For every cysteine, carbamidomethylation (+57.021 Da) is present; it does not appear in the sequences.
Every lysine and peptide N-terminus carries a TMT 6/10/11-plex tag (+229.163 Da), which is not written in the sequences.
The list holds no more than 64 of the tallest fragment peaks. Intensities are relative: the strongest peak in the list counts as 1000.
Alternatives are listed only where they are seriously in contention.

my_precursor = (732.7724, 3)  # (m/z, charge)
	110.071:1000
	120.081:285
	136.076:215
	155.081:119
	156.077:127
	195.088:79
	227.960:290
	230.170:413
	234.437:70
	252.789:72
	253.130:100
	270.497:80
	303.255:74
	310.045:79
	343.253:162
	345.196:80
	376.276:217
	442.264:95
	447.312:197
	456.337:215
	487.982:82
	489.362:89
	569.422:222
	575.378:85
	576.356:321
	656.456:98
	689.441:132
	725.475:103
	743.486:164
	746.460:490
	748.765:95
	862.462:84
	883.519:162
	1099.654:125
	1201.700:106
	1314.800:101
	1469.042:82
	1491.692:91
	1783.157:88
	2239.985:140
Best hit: ILISSLQDTLHGIEAK
Est. probability: 0.99
Elemental formula: C93[13C]8H172N22[15N]2O29; Calculated mass: 2195.2931 Da; Cleavages seen: 12 of 15; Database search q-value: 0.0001; Stretches of unproven order: L6-D8, T9-L10
Peaks accounted for:
	110.071:1000 <imm H>
	120.081:285 <unassigned>
	136.076:215 <unassigned>
	155.081:119 <unassigned>
	156.077:127 <unassigned>
	195.088:79 <HG internal>
	227.960:290 <unassigned>
	230.170:413 <tag ion>
	234.437:70 <unassigned>
	252.789:72 <unassigned>
	253.130:100 <unassigned>
	270.497:80 <unassigned>
	303.255:74 <unassigned>
	310.045:79 <unassigned>
	343.253:162 <b_1+>
	345.196:80 <unassigned>
	376.276:217 <y_1+>
	442.264:95 <y_6++>
	447.312:197 <y_2+>
	456.337:215 <b_2+>
	487.982:82 <unassigned>
	489.362:89 <unassigned>
	569.422:222 <b_3+>
	575.378:85 <unassigned>
	576.356:321 <y_3+>
	656.456:98 <b_4+>
	689.441:132 <y_4+>
	725.475:103 <b_5-H2O+>
	743.486:164 <b_5+>
	746.460:490 <y_5+>
	748.765:95 <unassigned>
	862.462:84 <unassigned>
	883.519:162 <y_6+>
	1099.654:125 <b_8+>
	1201.700:106 <unassigned>
	1314.800:101 <unassigned>
	1469.042:82 <unassigned>
	1491.692:91 <unassigned>
	1783.157:88 <unassigned>
	2239.985:140 <unassigned>

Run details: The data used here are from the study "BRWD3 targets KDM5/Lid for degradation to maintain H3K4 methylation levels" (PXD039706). Sample: Drosophila melanogaster. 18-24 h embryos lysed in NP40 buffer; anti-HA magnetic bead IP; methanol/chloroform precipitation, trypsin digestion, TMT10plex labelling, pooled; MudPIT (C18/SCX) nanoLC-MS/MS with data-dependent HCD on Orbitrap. Conditions of this sample: material: embryos; time: 18-24 h after egg laying; extract: anti-HA immunoprecipitation; mixed conditions: BRWD3-HA IP and Oregon-R control IP, 3 replicates each. The digest was prepared with trypsin. The instrument in this experiment was Orbitrap Fusion; ions were fragmented by HCD.